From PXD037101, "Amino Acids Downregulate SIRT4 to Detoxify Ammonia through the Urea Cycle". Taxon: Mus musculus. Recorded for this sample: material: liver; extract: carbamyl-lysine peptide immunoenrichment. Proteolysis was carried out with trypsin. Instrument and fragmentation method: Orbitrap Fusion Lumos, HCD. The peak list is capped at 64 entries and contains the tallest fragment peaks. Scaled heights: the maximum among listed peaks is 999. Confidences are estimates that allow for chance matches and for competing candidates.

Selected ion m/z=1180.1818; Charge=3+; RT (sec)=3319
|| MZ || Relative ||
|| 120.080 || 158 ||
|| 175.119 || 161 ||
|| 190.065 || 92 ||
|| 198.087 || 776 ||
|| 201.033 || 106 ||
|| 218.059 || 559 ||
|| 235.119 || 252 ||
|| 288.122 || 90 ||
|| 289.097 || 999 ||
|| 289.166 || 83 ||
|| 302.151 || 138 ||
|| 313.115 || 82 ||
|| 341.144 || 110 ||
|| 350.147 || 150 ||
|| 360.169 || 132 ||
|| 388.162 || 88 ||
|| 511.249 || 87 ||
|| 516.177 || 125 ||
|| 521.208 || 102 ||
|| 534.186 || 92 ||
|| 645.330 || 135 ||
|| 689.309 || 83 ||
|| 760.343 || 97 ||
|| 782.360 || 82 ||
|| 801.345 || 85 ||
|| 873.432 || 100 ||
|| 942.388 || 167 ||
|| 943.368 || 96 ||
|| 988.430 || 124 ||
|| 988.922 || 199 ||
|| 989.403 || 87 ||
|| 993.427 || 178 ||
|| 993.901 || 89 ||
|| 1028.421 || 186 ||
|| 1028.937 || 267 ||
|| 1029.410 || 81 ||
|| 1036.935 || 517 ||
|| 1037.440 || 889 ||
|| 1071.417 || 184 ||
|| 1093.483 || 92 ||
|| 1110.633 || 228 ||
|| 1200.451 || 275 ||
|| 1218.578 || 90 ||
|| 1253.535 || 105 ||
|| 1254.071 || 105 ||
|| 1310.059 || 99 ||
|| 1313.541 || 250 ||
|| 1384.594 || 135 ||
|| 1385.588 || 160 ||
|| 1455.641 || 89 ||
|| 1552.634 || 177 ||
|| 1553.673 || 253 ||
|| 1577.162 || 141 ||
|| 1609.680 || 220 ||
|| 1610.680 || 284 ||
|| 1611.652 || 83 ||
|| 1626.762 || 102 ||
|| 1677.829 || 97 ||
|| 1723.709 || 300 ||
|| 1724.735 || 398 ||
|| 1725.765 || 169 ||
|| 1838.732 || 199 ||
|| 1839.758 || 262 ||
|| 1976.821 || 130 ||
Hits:
- GC[Carbamidomethyl]AVDMDTALATFIPHDNGPAAIEEC[Carbamidomethyl]C[Carbamidomethyl]NWFR - 0.99
Mods: carbamidomethylation on C2, carbamidomethylation on C26 and carbamidomethylation on C27; Elemental formula: C151H224N42O49S4; Error: +0.7 ppm; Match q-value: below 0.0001; Protein match: Glycogen debranching enzyme (Agl, F8VPN4); Protein's organism: Mus musculus; Precursor neutral mass: 3537.524 Da
Labelled peaks: b3 289.097; y17^2+ 13C 1037.440; b2 218.059; y17^2+ 1036.935; y14 1723.709; y13 13C 1610.680; y8 1200.451; y9 1313.541; y13 1609.680; y15 1838.732; y17-NH3^2+ 1028.421; y7 1071.417; y6 942.388; y1 175.119; y10 13C 1385.588; immonium F 120.080; internal-PHD 350.147; y10 1384.594; a4 360.169; y16^2+ 988.430; internal-PHDNG 521.208; y18^2+ 1093.483; a2 190.065; internal-DTA 288.122; y11 1455.641; b4 388.162